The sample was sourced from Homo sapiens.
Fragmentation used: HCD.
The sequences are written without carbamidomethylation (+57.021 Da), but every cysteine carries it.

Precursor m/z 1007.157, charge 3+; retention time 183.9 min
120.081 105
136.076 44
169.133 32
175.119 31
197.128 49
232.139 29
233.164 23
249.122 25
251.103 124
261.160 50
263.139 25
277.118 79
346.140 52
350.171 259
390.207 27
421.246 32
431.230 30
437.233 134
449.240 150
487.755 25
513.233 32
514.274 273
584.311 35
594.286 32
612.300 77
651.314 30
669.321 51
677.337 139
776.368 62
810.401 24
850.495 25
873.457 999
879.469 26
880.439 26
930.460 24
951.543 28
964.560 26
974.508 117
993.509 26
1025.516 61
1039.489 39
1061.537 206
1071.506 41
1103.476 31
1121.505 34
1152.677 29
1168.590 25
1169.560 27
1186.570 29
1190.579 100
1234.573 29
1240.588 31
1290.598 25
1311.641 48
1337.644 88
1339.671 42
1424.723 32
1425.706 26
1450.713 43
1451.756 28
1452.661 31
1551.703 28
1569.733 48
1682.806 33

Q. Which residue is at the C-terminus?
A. That is arginine (R).

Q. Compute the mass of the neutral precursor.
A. In daltons, 3018.449, from (m/z − 1.00728) × 3.

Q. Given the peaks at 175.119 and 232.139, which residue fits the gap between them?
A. The separation is 57.020, consistent with glycine (G) at residue mass 57.021.

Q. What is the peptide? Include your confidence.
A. SYVVYGPLCN[Deamidated]GATSVLFESTPVYPNAGR
Reliability: firm, 99%

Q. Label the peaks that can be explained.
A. 175.119 -> y1 | 232.139 -> y2 | 514.274 -> y5 | 677.337 -> y6 | 873.457 -> y8 | 437.233 -> y8^2 | 974.508 -> y9 | 487.755 -> y9^2 | 1061.537 -> y10 | 1190.579 -> y11 | 1337.644 -> y12 | 251.103 -> b2 | 350.171 -> b3 | 449.240 -> b4 | 612.300 -> b5 | 669.321 -> b6 | 879.469 -> b8 | 1039.489 -> b9 | 1569.733 -> b15 | 1682.806 -> b16 | 810.401 -> y15-NH3^2 | 431.230 -> b4-H2O | 594.286 -> b5-H2O | 651.314 -> b6-H2O | 1452.661 -> b14-H2O | 1551.703 -> b15-H2O | 421.246 -> a4 | 584.311 -> a5 | 169.133 -> int(PV-CO) | 197.128 -> int(PV) | 233.164 -> int(LF-CO) | 249.122 -> int(FE-CO) | 261.160 -> int(LF) | 263.139 -> int(YV) | 277.118 -> int(FE) | 120.081 -> imm F | 136.076 -> imm Y

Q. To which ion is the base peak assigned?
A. The ion y8 gives the peak at m/z 873.457; it corresponds to the last 8 residues (PVYPNAGR), charge 1+.